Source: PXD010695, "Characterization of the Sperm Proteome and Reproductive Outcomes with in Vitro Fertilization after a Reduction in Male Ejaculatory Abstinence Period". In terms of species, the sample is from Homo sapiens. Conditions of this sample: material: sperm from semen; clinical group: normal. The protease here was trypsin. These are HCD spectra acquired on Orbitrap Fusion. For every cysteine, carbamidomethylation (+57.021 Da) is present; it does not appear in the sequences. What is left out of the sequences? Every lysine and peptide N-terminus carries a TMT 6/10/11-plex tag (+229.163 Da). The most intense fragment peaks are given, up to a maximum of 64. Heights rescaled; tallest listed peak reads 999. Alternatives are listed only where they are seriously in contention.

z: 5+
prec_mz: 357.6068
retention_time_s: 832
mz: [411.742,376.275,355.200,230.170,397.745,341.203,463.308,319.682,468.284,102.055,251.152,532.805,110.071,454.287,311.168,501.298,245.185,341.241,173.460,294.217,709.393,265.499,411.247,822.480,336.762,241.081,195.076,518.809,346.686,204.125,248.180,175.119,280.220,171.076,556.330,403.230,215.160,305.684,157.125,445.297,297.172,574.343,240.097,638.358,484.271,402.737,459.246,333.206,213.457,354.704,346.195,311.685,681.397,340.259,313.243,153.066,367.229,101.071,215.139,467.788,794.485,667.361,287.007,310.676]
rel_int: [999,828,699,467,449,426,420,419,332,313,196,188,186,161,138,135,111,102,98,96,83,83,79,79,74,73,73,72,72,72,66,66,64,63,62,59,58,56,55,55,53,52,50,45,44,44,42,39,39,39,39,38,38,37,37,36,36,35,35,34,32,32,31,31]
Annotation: 376.275 -> y1 +K | 463.308 -> y2 +S | 501.298 -> b2 +RD | 251.152 -> b2++ | 638.358 -> b3 +H | 319.682 -> b3++ | 213.457 -> b3+++ | 709.393 -> b4 +A | 355.200 -> b4++ | 822.480 -> b5 +L | 411.742 -> b5++ | 468.284 -> b6++ +L | 532.805 -> b7++ +E | 445.297 -> y2-H2O | 574.343 -> y3-NH3 | 484.271 -> b2-NH3 | 310.676 -> b3-H2O++ | 311.168 -> b3-NH3++ | 346.195 -> b4-H2O++ | 346.686 -> b4-NH3++ | 402.737 -> b5-H2O++ | 403.230 -> b5-NH3++ | 681.397 -> a4 | 794.485 -> a5 | 101.071 -> Imm-Q | 102.055 -> Imm-E | 110.071 -> Imm-H | 230.170 -> intact tag
Best hit: RDHALLEEQSK
Chance of being right: 0.99
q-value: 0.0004 | Neutral mass: 1782.998 Da | Order taken from the database: R1-D2, E8-Q9